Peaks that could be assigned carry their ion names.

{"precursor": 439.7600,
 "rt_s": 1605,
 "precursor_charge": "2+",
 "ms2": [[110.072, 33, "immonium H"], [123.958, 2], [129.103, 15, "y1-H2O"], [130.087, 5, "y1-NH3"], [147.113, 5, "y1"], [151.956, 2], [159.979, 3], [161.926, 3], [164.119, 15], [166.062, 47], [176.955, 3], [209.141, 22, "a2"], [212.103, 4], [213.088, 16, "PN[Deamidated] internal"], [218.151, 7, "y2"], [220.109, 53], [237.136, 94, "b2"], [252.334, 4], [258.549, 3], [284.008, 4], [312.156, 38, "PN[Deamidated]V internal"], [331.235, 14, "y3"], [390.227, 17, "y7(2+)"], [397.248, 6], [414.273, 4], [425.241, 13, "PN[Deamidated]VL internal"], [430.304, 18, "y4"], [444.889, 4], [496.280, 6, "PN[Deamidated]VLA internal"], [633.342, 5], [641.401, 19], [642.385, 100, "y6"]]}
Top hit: VHPN[Deamidated]VLAK
Confidence: very strong, 99%
Runners-up: none
Mods: deamidation on N4
Bonds covered: 6 of 7
Measured neutral mass: 877.505 Da
Order not shown by the fragments: P3-N4

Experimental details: The analysed material came from Homo sapiens. Proteins were proteolysed with trypsin. Fragmentation was done with HCD.